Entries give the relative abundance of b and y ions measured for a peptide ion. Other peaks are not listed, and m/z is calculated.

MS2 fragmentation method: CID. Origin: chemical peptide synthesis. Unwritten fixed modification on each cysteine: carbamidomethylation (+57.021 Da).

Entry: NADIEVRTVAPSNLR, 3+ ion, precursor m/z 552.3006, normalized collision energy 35
186.087(9) b2,
293.669(14) y5(2+),
301.114(6) b3,
329.188(14) y6(2+),
399.709(4) b7(2+),
414.198(7) b4,
429.246(1) y8(2+),
450.233(11) b8(2+),
489.278(4) y4,
499.767(27) b9(2+),
507.296(9) y9(2+),
535.285(13) b10(2+),
543.241(1) b5,
556.830(8) y10(2+),
586.331(47) y5,
621.352(33) y11(2+),
642.309(2) b6,
657.368(71) y6,
677.894(28) y12(2+),
735.407(100) y13(2+),
756.436(2) y7,
770.926(9) y14(2+),
798.410(2) b7,
857.484(2) y8,
899.458(6) b8,
998.527(5) b9,
1069.564(4) b10

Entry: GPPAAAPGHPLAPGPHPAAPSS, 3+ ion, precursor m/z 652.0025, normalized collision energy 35
252.134(1) b3,
323.171(3) b4,
394.208(5) b5,
459.227(1) y10(2+),
465.246(7) b6,
519.280(4) b12(2+),
599.814(2) y13(2+),
713.373(1) b16(2+),
745.381(25) y16(2+),
756.379(2) b9,
780.900(25) y17(2+),
797.418(1) b18(2+),
816.418(20) y18(2+),
832.936(6) b19(2+),
851.937(13) y19(2+),
900.463(100) y20(2+),
917.448(3) y10,
924.979(3) b21(2+)

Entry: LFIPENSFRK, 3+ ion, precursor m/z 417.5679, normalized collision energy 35
261.160(18) b2,
326.182(1) y5(2+),
374.244(4) b3,
439.230(40) y7(2+),
495.772(100) y8(2+),
569.306(14) y9(2+)

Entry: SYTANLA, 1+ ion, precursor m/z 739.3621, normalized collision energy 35
317.182(4) y3,
352.150(2) b3,
388.219(3) y4,
423.187(1) b4,
489.267(14) y5,
537.230(12) b5,
650.314(100) b6

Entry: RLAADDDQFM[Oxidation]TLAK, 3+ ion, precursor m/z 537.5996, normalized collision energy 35
218.150(21) y2,
270.192(4) b2,
290.162(2) y5(2+),
321.664(3) b6(2+),
331.234(8) y3,
341.230(13) b3,
363.696(30) y6(2+),
379.177(38) b7(2+),
412.267(18) b4,
427.726(27) y7(2+),
432.282(34) y4,
443.207(56) b8(2+),
485.239(26) y8(2+),
516.741(48) b9(2+),
527.294(18) b5,
542.753(3) y9(2+),
579.317(62) y5,
590.259(41) b10(2+),
600.266(2) y10(2+),
635.785(2) y11(2+),
640.782(12) b11(2+),
642.321(26) b6,
671.303(4) y12(2+),
697.324(32) b12(2+),
726.385(100) y6,
727.845(35) y13(2+),
732.843(47) b13(2+),
757.348(25) b7,
854.444(10) y7,
885.406(24) b8,
1032.474(2) b9

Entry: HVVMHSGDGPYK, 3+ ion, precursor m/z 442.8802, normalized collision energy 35
147.113(11) y1,
237.135(39) b2,
302.655(72) b5(2+),
318.653(11) y6(2+),
336.203(17) b3,
346.171(39) b6(2+),
407.229(22) y3,
430.698(56) y8(2+),
432.195(100) b8(2+),
460.706(22) b9(2+),
464.250(72) y4,
467.243(56) b4,
496.219(11) y9(2+),
509.232(28) b10(2+),
545.753(67) y10(2+),
579.277(6) y5,
590.764(44) b11(2+),
595.287(50) y11(2+),
636.299(33) y6,
723.331(78) y7

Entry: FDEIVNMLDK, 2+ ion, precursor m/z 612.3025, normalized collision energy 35
262.140(12) y2,
263.103(25) b2,
360.191(2) y6(2+),
375.224(8) y3,
392.145(28) b3,
481.255(4) y8(2+),
505.229(35) b4,
506.264(14) y4,
538.768(2) y9(2+),
604.298(34) b5,
620.307(36) y5,
718.341(3) b6,
719.376(100) y6,
832.460(33) y7,
849.381(5) b7,
961.502(42) y8,
962.465(20) b8,
1076.529(8) y9,
1077.492(9) b9

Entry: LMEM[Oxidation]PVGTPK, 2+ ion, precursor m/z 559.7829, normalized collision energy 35
244.166(22) y2,
245.132(24) b2,
251.155(6) y5(2+),
299.682(6) y6(2+),
345.213(12) y3,
373.199(4) y7(2+),
374.174(15) b3,
402.235(26) y4,
501.303(6) y5,
503.241(35) y9(2+),
521.210(31) b4,
598.356(60) y6,
618.263(2) b5,
717.331(20) b6,
745.391(32) y7,
774.352(9) b7,
874.434(100) y8,
875.400(56) b8,
972.453(4) b9,
1005.474(6) y9

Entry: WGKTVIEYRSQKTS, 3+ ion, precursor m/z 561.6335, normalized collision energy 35
244.108(3) b2,
353.696(6) y6(2+),
372.203(5) b3,
407.727(1) b7(2+),
435.227(70) y7(2+),
463.251(3) y4,
473.251(10) b4,
489.258(4) b8(2+),
499.749(21) y8(2+),
550.283(67) y5,
556.291(22) y9(2+),
567.309(1) b9(2+),
572.319(5) b5,
605.825(39) y10(2+),
610.825(2) b10(2+),
656.349(100) y11(2+),
674.854(2) b11(2+),
685.403(6) b6,
706.384(19) y6,
720.396(27) y12(2+),
748.907(70) y13(2+),
814.446(19) b7,
869.448(12) y7,
977.509(3) b8,
998.490(6) y8,
1111.574(3) y9

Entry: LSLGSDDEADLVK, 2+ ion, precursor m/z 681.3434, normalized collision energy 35
201.123(1) b2,
246.181(4) y2,
359.265(5) y3,
371.229(3) b4,
458.261(2) b5,
474.292(6) y4,
496.233(2) y9(2+),
545.329(9) y5,
573.288(5) b6,
581.285(100) y11(2+),
624.801(19) y12(2+),
674.372(7) y6,
789.399(14) y7,
817.357(3) b8,
888.395(2) b9,
904.426(20) y8,
991.458(24) y9,
1003.421(5) b10,
1048.479(60) y10,
1116.505(4) b11,
1161.563(16) y11,
1215.574(8) b12,
1248.595(3) y12